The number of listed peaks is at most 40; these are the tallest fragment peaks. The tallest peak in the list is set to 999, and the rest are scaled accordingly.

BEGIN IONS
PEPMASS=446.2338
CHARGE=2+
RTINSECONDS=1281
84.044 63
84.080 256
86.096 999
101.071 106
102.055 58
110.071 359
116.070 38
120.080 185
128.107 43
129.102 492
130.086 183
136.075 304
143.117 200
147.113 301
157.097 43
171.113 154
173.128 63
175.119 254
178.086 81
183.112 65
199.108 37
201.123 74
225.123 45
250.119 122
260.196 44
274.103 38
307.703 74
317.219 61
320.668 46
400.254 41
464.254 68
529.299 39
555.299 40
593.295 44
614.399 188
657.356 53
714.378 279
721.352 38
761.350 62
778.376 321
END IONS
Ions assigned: 147.113: y1 +K | 260.196: y2 +I | 317.219: y3 +G | 464.254: y4 +M[Oxidation] | 593.295: y5 +E | 721.352: y6 +Q | 778.376: y7 +G | 171.113: b2 +LG | 129.102: y1-H2O | 130.086: y1-NH3 | 400.254: y4-CH4SO | 529.299: y5-CH4SO | 657.356: y6-CH4SO | 714.378: y7-CH4SO | 761.350: y7-NH3 | 143.117: a2 | 84.044: imm(E-H2O) | 84.080: imm(K-NH3) | 86.096: imm(L/I) | 101.071: imm(Q) | 102.055: imm(E)
First choice: LGQEM[Oxidation]GIK
Est. probability: 99%
PTMs: oxidation on M5
Formula: C37H66N10O13S
Bond coverage: 7 of 7
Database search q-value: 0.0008

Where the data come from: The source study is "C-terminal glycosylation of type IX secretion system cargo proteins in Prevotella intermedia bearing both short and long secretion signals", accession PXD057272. Organism: Prevotella intermedia ATCC 25611 = DSM 20706. Conditions of this sample: strain: ATCC 25611; medium: brain-heart infusion and tryptic soy broth with hemin, vitamin K and cysteine; time: 24 h growth. The proteins underwent trypsin digestion. Source instrument: Orbitrap Fusion Lumos.